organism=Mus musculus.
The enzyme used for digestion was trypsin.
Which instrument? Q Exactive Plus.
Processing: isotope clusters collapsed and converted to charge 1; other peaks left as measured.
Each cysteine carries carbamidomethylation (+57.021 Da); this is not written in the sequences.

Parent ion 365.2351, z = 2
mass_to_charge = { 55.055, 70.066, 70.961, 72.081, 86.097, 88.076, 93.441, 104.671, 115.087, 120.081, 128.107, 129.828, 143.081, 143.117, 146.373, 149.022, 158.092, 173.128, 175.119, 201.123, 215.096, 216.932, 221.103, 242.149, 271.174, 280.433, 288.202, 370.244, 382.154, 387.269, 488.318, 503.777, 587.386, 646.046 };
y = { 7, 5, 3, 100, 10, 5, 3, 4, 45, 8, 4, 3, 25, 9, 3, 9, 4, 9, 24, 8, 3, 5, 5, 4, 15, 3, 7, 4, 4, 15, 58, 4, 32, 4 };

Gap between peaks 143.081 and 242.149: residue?
Gap 99.068: valine (V), residue mass 99.068.

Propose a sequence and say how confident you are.
AAVTVLR (high)

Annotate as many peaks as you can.
ion	m/z
V immonium	72.081
y4	488.318
a2	115.087
y5	587.386
b2	143.081
y1	175.119
y2-NH3	271.174
y3	387.269
L/I immonium	86.097
int(VT-CO)	173.128
int(VT)	201.123
y2	288.202
y3-NH3	370.244
y1-NH3	158.092
b3	242.149

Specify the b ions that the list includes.
b2 and b3.

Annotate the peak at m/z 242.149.
Peak at m/z 242.149, assigned b3: the first 3 residues (AAV), charge 1+.

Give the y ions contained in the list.
y1, y2, y3, y4 and y5.